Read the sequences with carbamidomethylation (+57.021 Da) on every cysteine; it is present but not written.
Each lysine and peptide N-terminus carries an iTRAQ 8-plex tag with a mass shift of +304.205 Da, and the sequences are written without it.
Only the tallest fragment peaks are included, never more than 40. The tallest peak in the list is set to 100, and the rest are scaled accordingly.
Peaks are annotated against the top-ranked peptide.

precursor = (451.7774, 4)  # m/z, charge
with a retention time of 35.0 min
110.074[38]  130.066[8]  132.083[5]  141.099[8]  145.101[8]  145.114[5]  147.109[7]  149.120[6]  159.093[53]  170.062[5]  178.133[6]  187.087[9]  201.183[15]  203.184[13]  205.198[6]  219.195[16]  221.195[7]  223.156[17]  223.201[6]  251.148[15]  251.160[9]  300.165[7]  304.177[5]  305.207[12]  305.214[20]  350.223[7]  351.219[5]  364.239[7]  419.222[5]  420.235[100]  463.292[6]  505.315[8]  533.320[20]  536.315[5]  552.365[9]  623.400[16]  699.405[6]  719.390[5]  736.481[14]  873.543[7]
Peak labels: 552.365 (y(2)+ +TK), 623.400 (y(3)+ +A), 736.481 (y(4)+ +L), 873.543 (y(5)+ +H), 420.235 (b(1)+ +D), 533.320 (b(2)+ +L), 719.390 (b(3)+ +W), 251.148 (internal LH), 110.074 (immonium H), 159.093 (immonium W)
Proposed peptide: DLWVLHLATK
Match confidence: 99%
Lower-ranked matches: none found
PTMs: only the fixed ones | Theoretical neutral mass: 1803.0868 Da | Error: -3.5 ppm | Matched intensity: 53% | Bonds covered: 7 of 9 | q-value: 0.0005 | Protein's organism: Felis catus | Measured neutral mass: 1803.080 Da | Order not shown by the fragments: V4-L5, T9-K10

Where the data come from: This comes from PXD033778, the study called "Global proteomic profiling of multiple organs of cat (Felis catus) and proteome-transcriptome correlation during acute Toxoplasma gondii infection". In terms of species, the sample is from Felis catus. Sample details: time: 7 days post-infection. Cleavage enzyme: trypsin. Instrument of acquisition: TripleTOF 5600.